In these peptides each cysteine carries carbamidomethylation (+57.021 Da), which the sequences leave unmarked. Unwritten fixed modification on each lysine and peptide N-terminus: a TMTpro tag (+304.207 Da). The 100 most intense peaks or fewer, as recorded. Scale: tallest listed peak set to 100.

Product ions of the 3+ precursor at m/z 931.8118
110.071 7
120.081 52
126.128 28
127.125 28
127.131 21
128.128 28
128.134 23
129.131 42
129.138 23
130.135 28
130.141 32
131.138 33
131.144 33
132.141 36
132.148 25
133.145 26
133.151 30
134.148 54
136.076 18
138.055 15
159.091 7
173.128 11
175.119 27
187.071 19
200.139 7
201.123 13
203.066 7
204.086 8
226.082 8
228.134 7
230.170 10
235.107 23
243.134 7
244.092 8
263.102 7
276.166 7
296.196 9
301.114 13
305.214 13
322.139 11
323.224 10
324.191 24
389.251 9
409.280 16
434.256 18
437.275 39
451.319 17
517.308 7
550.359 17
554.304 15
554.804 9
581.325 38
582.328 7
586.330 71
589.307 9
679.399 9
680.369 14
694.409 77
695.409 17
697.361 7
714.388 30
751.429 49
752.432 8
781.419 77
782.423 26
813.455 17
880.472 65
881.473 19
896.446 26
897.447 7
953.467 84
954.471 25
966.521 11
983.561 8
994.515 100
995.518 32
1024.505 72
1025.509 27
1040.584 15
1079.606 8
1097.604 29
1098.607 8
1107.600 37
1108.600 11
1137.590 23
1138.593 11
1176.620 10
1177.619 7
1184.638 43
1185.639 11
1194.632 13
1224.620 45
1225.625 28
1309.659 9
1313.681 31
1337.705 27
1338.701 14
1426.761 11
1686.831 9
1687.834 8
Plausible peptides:
1) EFLGENISN(deam)FLSLAGN(deam)TYQLTR: 99%
Elemental formula: C119[13C]7H194N28[15N]2O41; Monoisotopic mass: 2792.4193 Da; Intensity explained: 78%; Species: Homo sapiens; Residues the ladder does not order: none
Marked peaks:
mz,ion
120.08,imm F
126.13,tag reporter
127.13,tag reporter
127.13,tag reporter
128.13,tag reporter
128.13,tag reporter
129.13,tag reporter
129.14,tag reporter
130.14,tag reporter
130.14,tag reporter
131.14,tag reporter
131.14,tag reporter
132.14,tag reporter
132.15,tag reporter
133.15,tag reporter
133.15,tag reporter
134.15,tag reporter
136.08,imm Y
173.13,internal IS-CO
175.12,y1+
187.07,internal GE
200.14,internal NI-CO
201.12,internal IS
203.07,internal SN(deam)
226.08,internal EN-H2O
228.13,internal NI
235.11,internal N(deam)F-CO
244.09,internal EN
263.10,internal N(deam)F
276.17,y2+
301.11,internal GEN
305.21,tag ion
389.25,y3+
434.26,b1+
517.31,y4+
581.33,b2+
582.33,b2+ 13C
680.37,y5+
694.41,b3+
695.41,b3+ 13C
751.43,b4+
752.43,b4+ 13C
781.42,y6+
782.42,y6+ 13C
880.47,b5+
881.47,b5+ 13C
896.45,y7+
897.45,y7+ 13C
953.47,y8+
954.47,y8+ 13C
966.52,a6+
994.52,b6+
995.52,b6+ 13C
1024.51,y9+
1025.51,y9+ 13C
1079.61,a7+
1107.60,b7+
1108.60,b7+ 13C
1137.59,y10+
1138.59,y10+ 13C
1176.62,b8-H2O+
1177.62,b8-H2O+ 13C
1194.63,b8+
1224.62,y11+
1225.63,y11+ 13C
1309.66,b9+
1337.71,y12+
1338.70,y12+ 13C
1686.83,y15+
1687.83,y15+ 13C

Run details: Taxon: Homo sapiens. The digesting enzyme was trypsin. Measured on Orbitrap Exploris 480 (HCD).